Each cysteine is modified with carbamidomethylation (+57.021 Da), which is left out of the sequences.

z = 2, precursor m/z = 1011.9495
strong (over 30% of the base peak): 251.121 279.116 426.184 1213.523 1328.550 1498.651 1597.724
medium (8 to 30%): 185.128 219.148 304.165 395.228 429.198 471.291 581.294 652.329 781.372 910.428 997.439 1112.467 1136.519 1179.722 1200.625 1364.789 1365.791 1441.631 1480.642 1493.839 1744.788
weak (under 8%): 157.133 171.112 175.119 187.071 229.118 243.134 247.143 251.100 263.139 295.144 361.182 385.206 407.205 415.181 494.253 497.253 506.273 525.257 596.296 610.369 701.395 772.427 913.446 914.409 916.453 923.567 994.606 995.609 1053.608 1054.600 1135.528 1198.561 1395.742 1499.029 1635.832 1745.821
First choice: MFFVGLDTDSEEAGETFK
How sure: 0.99
Modifications: none | Calculated mass: 2021.8928 Da | Share of listed intensity explained: 72% | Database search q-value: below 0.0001 | From protein: Glucosyl transferase I (rfaG, O67880) | Residues: 224-241 | Organism: Aquifex aeolicus | Neutral mass: 2021.884 Da | Residues whose order the peaks leave open: M1-F2, S10-E11, G14-E15, T16-K18
Assigned peaks: 171.112: internal-GL, 187.071: internal-GE, 219.148: internal-FV-CO, 229.118: internal-LD, 247.143: internal-FV, 251.121: a2, 279.116: b2, 295.144: internal-FF, 304.165: internal-FVG, 385.206: internal-VGLD, 395.228: y3, 426.184: b3, 525.257: b4, 581.294: y5, 652.329: y6, 781.372: y7, 997.439: y9, 1112.467: y10, 1213.523: y11, 1328.550: y12, 1441.631: y13, 1480.642: y14-H2O, 1498.651: y14, 1597.724: y15, 1744.788: y16

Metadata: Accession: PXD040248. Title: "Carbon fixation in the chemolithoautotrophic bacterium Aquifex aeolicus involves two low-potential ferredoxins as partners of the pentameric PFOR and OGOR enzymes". The sample was sourced from Aquifex aeolicus. Sample conditions: strain: VF5; material: cells; medium: SME mineral medium with thiosulfate under H2/CO2; time: late exponential phase; extract: total protein extract (5% SDS), S-Trap digestion. The proteins underwent trypsin digestion. Spectra were recorded on Q Exactive using HCD fragmentation.